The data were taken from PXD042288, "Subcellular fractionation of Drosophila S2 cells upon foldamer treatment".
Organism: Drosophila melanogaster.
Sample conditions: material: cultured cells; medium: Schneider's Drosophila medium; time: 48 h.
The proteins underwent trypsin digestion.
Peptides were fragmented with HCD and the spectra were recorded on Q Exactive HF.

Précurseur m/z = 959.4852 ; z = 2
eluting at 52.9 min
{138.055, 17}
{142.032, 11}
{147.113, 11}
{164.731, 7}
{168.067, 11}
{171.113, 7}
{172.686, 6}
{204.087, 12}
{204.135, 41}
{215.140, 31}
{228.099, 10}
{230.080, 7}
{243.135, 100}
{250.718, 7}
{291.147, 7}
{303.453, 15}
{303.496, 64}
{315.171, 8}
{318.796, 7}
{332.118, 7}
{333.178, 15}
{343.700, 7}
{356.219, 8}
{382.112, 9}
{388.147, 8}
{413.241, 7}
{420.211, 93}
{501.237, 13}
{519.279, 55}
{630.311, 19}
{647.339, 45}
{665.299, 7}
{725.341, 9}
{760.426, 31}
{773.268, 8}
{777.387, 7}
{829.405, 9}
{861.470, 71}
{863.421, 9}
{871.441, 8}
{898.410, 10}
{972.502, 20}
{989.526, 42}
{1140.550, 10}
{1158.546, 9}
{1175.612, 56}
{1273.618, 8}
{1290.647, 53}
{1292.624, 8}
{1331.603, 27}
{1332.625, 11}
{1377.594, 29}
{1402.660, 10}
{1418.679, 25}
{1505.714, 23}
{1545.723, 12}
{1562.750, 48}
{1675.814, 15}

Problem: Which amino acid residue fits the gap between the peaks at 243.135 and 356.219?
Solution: A difference of 113.084 is observed; it matches leucine or isoleucine (L/I), residue mass 113.084.

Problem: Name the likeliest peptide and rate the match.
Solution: IELGSQDWQTLQVSEGK, secure

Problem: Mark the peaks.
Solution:
| m/z | ion |
|---|---|
| 243.14 | b2 |
| 420.21 | y4 |
| 861.47 | y8 |
| 1175.61 | y10 |
| 519.28 | y5 |
| 1290.65 | y11 |
| 1562.75 | y14 |
| 647.34 | y6 |
| 989.53 | y9 |
| 204.14 | y2 |
| 215.14 | a2 |
| 760.43 | y7 |
| 972.50 | y9-NH3 |
| 630.31 | y6-NH3 |
| 333.18 | y3 |
| 1545.72 | y14-NH3 |
| 147.11 | y1 |
| 1158.55 | b10 |
| 388.15 | int(GSQD) |
| 356.22 | b3 |
| 315.17 | y3-H2O |
| 1273.62 | y11-NH3 |
| 413.24 | b4 |
| 171.11 | int(LG) |

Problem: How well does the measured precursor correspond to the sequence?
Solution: That is an error of +4.1 ppm, since the calculated m/z is 959.4813.